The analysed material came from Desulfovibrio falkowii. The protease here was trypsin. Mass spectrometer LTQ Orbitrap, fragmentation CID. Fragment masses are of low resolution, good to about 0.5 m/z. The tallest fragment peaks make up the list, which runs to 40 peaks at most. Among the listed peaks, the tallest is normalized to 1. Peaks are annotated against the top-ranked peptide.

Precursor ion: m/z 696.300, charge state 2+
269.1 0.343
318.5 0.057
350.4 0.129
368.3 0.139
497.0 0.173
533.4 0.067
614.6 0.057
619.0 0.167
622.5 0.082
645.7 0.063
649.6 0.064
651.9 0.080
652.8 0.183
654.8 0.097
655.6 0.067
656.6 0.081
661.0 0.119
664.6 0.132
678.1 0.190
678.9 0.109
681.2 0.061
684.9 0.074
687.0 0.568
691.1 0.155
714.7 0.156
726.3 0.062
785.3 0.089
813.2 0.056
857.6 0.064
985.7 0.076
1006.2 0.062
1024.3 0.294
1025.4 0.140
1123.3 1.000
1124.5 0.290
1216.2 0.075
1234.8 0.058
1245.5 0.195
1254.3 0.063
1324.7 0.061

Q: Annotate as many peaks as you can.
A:
mz,ion
269.1,b_2+
350.4,b_3-H2O+
368.3,b_3+
497.0,b_4+
619.0,y_12-H2O++
687.0,p-H2O++
1024.3,y_10+
1025.4,y_10+ isotope
1123.3,y_11+
1245.5,b_12+

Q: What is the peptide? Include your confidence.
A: HMVEGSTDGAMEK, 0.99

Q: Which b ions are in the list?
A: b2, b3, b4 and b12.

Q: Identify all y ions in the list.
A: y10 and y11.

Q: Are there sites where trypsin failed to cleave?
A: There are none.

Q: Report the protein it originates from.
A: Desulfoferrodoxin (Defa_01790, A0ABQ0E4V9), residues 36 to 48.